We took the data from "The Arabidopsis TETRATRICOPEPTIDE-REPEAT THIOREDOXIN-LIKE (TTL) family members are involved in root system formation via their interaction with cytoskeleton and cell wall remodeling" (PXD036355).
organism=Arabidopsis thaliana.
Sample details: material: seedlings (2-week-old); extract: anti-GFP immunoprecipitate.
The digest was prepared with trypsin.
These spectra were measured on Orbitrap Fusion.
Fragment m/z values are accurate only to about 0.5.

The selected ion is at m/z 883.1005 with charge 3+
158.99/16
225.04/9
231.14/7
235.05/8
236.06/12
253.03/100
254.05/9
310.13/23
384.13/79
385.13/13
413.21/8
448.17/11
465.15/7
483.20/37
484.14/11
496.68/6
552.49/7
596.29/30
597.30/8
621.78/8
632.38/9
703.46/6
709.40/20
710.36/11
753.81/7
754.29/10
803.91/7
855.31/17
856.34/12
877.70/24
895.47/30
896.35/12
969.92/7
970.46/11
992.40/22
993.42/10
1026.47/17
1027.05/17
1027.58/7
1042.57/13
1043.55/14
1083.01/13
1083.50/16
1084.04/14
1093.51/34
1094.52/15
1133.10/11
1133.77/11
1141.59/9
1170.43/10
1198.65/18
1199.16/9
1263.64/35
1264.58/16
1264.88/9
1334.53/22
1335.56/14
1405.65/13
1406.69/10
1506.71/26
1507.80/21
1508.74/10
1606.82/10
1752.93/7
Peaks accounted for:
310.13  y2
552.49  y4
855.31  y7
992.40  y8
496.68  y8++
1093.51  y9
1263.64  y11
632.38  y11++
1334.53  y12
1405.65  y13
703.46  y13++
1506.71  y14
754.29  y14++
1752.93  y16
970.46  y17++
1026.47  y18++
1083.50  y19++
253.03  b2
384.13  b3
483.20  b4
596.29  b5
709.40  b6
895.47  b7
448.17  b7++
1042.57  b8
1141.59  b9
621.78  b10++
235.05  b2-H2O
465.15  b4-H2O
225.04  a2
385.13  b3 isotope
484.14  b4 isotope
597.30  b5 isotope
710.36  b6 isotope
856.34  y7 isotope
896.35  b7 isotope
993.42  y8 isotope
1094.52  y9 isotope
1264.58  y11 isotope
1335.56  y12 isotope
1406.69  y13 isotope
1507.80  y14 isotope
Peptide candidates:
* DHMVLLE(+57.02)FVTAAGITHGMDELYK - good, 90%
Modified residues: carbamidomethylation on E7; Theoretical neutral mass: 2646.2822 Da; Precursor mass error: -1.0 ppm; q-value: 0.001; From protein: Green fluorescent protein (GFP, P42212); Position in protein: 216-238; Protein's organism: Aequorea victoria; Order taken from the database: D1-H2, G13-I14, G17-D19, E20-L21, Y22-K23